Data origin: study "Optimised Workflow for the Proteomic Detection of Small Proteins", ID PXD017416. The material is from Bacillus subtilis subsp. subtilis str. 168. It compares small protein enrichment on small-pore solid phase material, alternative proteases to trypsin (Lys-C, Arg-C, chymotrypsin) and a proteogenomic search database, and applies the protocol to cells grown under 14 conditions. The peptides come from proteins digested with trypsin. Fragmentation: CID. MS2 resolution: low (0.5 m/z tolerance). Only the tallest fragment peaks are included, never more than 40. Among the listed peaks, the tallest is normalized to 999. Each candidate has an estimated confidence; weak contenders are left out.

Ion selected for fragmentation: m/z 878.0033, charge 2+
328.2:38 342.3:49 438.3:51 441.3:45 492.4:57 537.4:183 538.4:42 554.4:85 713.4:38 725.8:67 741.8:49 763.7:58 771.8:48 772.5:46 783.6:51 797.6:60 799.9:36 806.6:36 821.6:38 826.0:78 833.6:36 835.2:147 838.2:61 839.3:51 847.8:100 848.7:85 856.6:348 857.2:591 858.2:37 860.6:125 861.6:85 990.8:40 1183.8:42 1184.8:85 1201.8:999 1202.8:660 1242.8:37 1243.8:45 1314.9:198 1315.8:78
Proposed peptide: LVGK(carb)LPNGTTATDLALK (less likely) / (carb)-LVGKLPNGTTATDLALK (less likely)
Same sequence; the site is what is uncertain.
Fragment assignments (best match): 990.8 [y10] | 1201.8 [y12] | 1314.9 [y13] | 821.6 [y16^2] | 441.3 [b4] | 554.4 [b5] | 1183.8 [y12-H2O] | 1184.8 [y12-NH3] | 537.4 [b5-NH3] | 538.4 [b5-NH3 13C] | 1202.8 [y12 13C] | 1315.8 [y13 13C]